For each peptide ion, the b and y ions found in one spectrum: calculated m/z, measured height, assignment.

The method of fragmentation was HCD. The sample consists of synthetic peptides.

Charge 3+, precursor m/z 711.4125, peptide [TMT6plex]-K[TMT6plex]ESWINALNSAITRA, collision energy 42
246.156		80 "y2"
294.218		50 "b1 2+"
347.204		90 "y3"
358.739		400 "b2 2+"
402.255		800 "b3 2+"
460.288		110 "y4"
495.295		680 "b4 2+"
531.325		110 "y5"
551.837		430 "b5 2+"
587.428		80 "b1"
608.858		1000 "b6 2+"
618.357		230 "y6"
644.377		590 "b7 2+"
700.919		120 "b8 2+"
716.471		110 "b2"
732.400		350 "y7"
757.940		90 "b9 2+"
801.456		40 "b10 2+"
803.503		160 "b3"
845.484		250 "y8"
916.521		190 "y9"
989.582		120 "b4"
1030.564		310 "y10"
1102.666		40 "b5"
1143.648		100 "y11"
1216.709		40 "b6"
1416.759		40 "y13"

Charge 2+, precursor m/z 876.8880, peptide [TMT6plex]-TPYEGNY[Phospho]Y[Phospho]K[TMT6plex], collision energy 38
331.218		1000 "b1"
376.276		260 "y1"
428.271		10 "b2"
488.693		10 "y4 2+"
517.203		10 "y5 2+"
591.334		120 "b3"
619.305		120 "y2"
711.783		40 "y8 2+"
720.377		170 "b4"
777.398		30 "b5"
862.335		60 "y3"
891.441		30 "b6"
976.378		20 "y4"
1033.399		140 "y5"
1134.471		10 "b7"
1422.558		60 "y8"

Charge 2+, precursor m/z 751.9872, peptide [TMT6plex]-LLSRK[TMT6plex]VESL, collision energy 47
132.102		30 "y1"
219.134		30 "y2"
343.254		1000 "b1"
456.338		540 "b2"
524.322		30 "y7 2+"
528.868		30 "b5 2+"
543.370		250 "b3"
578.403		20 "b6 2+"
642.924		60 "b7 2+"
699.471		380 "b4"
804.503		90 "y5"
1047.636		50 "y7"
1160.720		60 "y8"

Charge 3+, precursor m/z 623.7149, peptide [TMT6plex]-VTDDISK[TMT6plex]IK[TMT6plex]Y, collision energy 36
182.081		20 "y1"
329.239		1000 "b1"
430.286		30 "b2"
505.344		40 "y4 2+"
539.339		120 "y2"
545.313		170 "b3"
548.860		50 "y5 2+"
605.402		410 "y6 2+"
609.361		140 "b7 2+"
652.423		120 "y3"
660.340		320 "b4"
662.916		190 "y7 2+"
665.903		60 "b8 2+"
720.429		40 "y8 2+"
770.953		270 "y9 2+"
773.424		60 "b5"
860.456		20 "b6"
1096.713		40 "y5"
1540.899		20 "y9"

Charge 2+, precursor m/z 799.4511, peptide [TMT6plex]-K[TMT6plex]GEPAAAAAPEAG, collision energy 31
276.119		20 "y3"
373.172		390 "y4"
444.209		60 "y5"
506.813		90 "b6 2+"
542.332		190 "b7 2+"
577.850		530 "b8 2+"
613.369		1000 "b9 2+"
661.895		20 "b10 2+"
726.417		290 "b11 2+"
761.935		170 "b12 2+"
773.492		10 "b3"
941.582		10 "b5"
1012.619		30 "b6"
1083.656		60 "b7"
1154.693		120 "b8"
1225.730		300 "b9"

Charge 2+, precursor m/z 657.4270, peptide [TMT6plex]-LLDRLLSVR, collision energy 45
175.119		1000 "y1"
274.187		80 "y2"
343.254		450 "b1"
361.219		80 "y3"
364.237		160 "b4 2+"
372.248		110 "y6 2+"
420.779		30 "b5 2+"
456.338		230 "b2"
474.303		90 "y4"
477.321		50 "b6 2+"
520.837		70 "b7 2+"
570.371		370 "b8 2+"
571.365		550 "b3"
587.388		280 "y5"
727.466		130 "b4"
743.489		130 "y6"
840.550		30 "b5"
1040.667		30 "b7"

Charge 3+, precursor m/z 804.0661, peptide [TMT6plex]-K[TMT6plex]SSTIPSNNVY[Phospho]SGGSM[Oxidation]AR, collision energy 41
175.119		160 "y1"
246.156		100 "y2"
294.218		30 "b1 2+"
337.734		40 "b2 2+"
381.250		280 "b3 2+"
431.774		1000 "b4 2+"
488.316		420 "b5 2+"
536.842		30 "b6 2+"
537.245		20 "y5"
580.358		70 "b7 2+"
587.428		120 "b1"
594.266		50 "y6"
637.379		140 "b8 2+"
674.460		50 "b2"
681.298		60 "y7"
694.401		150 "b9 2+"
743.935		20 "b10 2+"
761.492		100 "b3"
862.540		330 "b4"
924.328		70 "y8"
975.624		210 "b5"
1023.397		20 "y9"
1338.514		20 "y12"
1435.567		20 "y13"

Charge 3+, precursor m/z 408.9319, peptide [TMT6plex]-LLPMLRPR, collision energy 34
175.119		190 "y1"
214.640		20 "y3 2+"
271.182		50 "y4 2+"
272.172		230 "y2"
343.254		380 "b1"
385.229		350 "y6 2+"
428.273		30 "y3"
441.771		230 "y7 2+"
456.338		1000 "b2"
477.312		100 "b6 2+"
525.838		60 "b7 2+"
541.357		50 "y4"
553.391		20 "b3"
672.397		50 "y5"
684.432		160 "b4"
769.450		170 "y6"
797.516		20 "b5"
882.534		30 "y7"

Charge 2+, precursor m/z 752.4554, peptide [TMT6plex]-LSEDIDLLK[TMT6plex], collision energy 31
343.254		440 "b1"
376.276		560 "y1"
430.286		130 "b2"
489.360		220 "y2"
559.329		170 "b3"
602.444		910 "y3"
674.356		830 "b4"
717.471		250 "y4"
787.440		170 "b5"
830.555		620 "y5"
902.467		1000 "b6"
945.582		190 "y6"
1015.551		270 "b7"
1074.624		110 "y7"
1128.635		340 "b8"
1161.656		490 "y8"

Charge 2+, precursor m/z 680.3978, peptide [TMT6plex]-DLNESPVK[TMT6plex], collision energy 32
345.197		870 "b1"
376.276		880 "y1"
458.281		410 "b2"
475.344		50 "y2"
572.324		280 "b3"
572.397		1000 "y3"
659.429		890 "y4"
701.367		860 "b4"
788.399		770 "b5"
902.514		410 "y6"
984.520		310 "b7"
1015.599		380 "y7"

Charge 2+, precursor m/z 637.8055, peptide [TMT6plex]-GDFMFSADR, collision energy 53
175.119		830 "y1"
287.192		90 "b1"
290.146		50 "y2"
361.183		30 "y3"
402.219		1000 "b2"
448.215		40 "y4"
549.287		340 "b3"
595.283		10 "y5"
680.328		110 "b4"
827.396		10 "b5"
873.392		20 "y7"